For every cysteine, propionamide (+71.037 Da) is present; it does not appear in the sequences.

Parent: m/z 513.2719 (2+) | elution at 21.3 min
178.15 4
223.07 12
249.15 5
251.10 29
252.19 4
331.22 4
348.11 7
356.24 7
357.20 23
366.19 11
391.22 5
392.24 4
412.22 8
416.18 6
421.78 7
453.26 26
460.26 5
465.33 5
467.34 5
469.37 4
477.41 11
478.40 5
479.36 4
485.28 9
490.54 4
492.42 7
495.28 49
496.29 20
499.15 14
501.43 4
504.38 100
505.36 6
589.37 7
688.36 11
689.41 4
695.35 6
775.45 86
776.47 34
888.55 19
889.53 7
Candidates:
* HLSVEEVGR, confident
Elemental formula: C43H72N14O15
Calculated mass: 1024.5302 Da
Error: -0.9 ppm
Share of listed intensity explained: 55%
Cleavages seen: 6 of 8
Neutral mass: 1024.529 Da
Peak labels:
y3 331.22
y4 460.26
y5 589.37
y6 688.36
y7 775.45
y8 888.55
b2 251.10
b6 695.35
a2 223.07
precursor-H2O^2 504.38
y6 isotope 689.41
y7 isotope 776.47
y8 isotope 889.53

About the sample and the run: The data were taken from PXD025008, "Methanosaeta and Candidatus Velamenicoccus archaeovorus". Experimental condition: run type: fraction series; organism: Methanosaeta and Candidatus Velamenicoccus archaeovorus (enrichment culture); material: cells; medium: methanogenic medium with limonene as carbon source; fraction: gel slice 02. Protein digestion was performed with trypsin. Fragmentation: CID; instrument: LTQ Orbitrap Velos. Fragment tolerance: 0.5 m/z.